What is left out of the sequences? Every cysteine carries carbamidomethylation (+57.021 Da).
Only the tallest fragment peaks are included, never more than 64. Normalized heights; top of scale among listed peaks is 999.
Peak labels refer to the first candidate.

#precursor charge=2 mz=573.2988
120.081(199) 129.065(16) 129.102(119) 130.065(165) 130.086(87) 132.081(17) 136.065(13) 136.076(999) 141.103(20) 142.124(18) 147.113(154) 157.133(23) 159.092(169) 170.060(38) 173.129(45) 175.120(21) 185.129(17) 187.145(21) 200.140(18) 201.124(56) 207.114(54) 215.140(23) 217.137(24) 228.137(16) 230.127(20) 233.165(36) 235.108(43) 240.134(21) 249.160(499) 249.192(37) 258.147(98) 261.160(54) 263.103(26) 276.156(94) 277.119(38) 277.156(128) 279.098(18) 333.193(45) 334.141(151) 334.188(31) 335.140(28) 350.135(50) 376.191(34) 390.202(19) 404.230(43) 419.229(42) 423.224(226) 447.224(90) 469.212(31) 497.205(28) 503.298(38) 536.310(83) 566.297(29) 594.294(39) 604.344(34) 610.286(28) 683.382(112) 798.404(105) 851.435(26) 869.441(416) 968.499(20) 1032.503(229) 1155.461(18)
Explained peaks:
147.113 → y1+
276.156 → y2+
423.224 → y3+
536.310 → y4+
683.382 → y5+
798.404 → y6+
869.441 → y7+
1032.503 → y8+
277.156 → b2+
610.286 → b5+
129.102 → y1-H2O+
130.086 → y1-NH3+
258.147 → y2-H2O+
851.435 → y7-H2O+
249.160 → a2+
207.114 → internal-YA-CO
233.165 → internal-FL-CO
235.108 → internal-YA
261.160 → internal-FL
263.103 → internal-DF
277.119 → internal-FE
334.141 → internal-ADF
350.135 → internal-YAD
390.202 → internal-LFE
447.224 → internal-ADFL
497.205 → internal-YADF
120.081 → immonium F
136.076 → immonium Y
ID: IYADFLFEK - 99%
Chemical formula: C57H80N10O15 | Calculated monoisotopic mass: 1144.5805 Da | Precursor error: +2.3 ppm | Explained intensity: 77% | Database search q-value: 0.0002

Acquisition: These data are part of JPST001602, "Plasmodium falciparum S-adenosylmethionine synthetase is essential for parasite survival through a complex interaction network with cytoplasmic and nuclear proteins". Sample conditions: organism: Plasmodium falciparum; strain: NF54; extract: streptavidin pull-down of biotinylated proteins; method: nanoLC-MS/MS Orbitrap Exploris 480 DDA positive mode. Enzymatic digestion was performed using trypsin. The experiment used HCD for fragmentation.